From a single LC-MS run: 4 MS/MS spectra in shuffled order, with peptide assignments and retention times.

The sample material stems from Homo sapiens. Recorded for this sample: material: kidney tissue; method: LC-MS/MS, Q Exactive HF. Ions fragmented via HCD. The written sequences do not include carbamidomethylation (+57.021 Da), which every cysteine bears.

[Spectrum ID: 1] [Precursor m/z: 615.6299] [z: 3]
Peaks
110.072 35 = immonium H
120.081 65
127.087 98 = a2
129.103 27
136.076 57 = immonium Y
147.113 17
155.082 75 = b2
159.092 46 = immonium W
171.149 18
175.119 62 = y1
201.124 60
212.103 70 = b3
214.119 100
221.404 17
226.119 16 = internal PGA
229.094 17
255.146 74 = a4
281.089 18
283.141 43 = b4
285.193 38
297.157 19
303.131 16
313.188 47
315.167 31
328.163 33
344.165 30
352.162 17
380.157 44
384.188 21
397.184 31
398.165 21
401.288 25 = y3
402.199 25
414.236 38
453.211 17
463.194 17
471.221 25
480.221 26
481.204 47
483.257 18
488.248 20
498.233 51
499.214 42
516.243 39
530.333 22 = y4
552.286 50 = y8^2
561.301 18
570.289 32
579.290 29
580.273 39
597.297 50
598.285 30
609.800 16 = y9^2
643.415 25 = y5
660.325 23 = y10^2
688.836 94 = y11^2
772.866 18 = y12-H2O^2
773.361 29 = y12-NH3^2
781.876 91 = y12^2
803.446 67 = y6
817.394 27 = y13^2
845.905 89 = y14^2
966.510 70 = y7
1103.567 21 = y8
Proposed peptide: GPGAWGTDHYCLELLR
Est. probability: 99%
RT: 73.1 min

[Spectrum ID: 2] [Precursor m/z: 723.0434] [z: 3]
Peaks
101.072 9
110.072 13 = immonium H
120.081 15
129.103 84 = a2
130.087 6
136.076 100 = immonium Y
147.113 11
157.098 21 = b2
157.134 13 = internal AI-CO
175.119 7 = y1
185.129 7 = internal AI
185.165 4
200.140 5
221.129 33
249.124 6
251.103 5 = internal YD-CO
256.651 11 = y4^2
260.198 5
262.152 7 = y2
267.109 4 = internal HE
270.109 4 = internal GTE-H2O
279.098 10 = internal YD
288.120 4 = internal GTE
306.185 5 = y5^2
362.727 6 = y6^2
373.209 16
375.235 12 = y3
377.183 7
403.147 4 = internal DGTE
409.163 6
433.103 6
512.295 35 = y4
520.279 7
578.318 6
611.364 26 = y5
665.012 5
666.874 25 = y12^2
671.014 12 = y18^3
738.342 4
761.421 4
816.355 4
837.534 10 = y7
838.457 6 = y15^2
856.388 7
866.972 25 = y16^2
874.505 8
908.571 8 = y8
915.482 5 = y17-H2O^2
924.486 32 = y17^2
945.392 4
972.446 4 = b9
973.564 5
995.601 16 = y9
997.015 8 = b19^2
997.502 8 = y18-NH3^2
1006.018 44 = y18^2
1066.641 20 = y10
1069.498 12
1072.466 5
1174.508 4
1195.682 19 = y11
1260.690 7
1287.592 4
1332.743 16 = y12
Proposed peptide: GVYDGTEIHEASAILVHLSR
Est. probability: 99%
RT: 81.9 min

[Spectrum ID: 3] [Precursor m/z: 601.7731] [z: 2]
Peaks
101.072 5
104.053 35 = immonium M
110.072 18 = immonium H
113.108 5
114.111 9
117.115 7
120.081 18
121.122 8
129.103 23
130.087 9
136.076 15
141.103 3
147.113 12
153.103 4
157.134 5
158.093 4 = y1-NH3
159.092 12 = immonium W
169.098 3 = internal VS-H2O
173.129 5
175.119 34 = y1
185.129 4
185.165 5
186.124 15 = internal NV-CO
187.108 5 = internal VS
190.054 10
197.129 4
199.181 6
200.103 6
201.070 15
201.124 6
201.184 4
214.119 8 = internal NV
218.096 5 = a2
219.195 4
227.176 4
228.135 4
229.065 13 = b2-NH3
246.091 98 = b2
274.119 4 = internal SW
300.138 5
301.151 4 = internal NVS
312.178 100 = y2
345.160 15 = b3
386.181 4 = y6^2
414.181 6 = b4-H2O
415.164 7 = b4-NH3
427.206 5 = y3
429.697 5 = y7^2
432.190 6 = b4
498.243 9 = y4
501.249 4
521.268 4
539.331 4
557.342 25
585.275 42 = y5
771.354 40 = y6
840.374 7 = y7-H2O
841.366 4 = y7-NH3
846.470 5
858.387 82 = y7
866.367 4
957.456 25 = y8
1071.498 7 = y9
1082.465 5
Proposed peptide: MNVSWSADHR
Est. probability: 99%
RT: 48.2 min

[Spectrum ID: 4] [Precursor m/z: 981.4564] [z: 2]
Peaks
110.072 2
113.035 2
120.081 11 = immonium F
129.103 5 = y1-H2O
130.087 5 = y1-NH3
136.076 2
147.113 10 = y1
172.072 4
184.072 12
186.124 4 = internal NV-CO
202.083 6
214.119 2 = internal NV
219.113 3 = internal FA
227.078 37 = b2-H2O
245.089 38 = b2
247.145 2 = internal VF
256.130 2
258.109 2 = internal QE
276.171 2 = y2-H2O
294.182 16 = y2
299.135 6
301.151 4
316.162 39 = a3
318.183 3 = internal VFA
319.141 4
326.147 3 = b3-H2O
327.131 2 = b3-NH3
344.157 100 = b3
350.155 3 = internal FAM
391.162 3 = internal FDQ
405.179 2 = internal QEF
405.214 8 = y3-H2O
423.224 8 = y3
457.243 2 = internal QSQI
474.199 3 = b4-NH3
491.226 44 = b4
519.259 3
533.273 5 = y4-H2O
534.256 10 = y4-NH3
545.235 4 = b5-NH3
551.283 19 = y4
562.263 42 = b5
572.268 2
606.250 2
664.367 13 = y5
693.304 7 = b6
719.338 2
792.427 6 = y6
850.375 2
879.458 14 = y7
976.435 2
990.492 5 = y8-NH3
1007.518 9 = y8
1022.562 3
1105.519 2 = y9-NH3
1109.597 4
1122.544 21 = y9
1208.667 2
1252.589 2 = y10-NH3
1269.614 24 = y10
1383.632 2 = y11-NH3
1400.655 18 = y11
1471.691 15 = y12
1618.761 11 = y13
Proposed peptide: (+43.01)-SNVFAMFDQSQIQEFK
Est. probability: 99%
RT: 101.9 min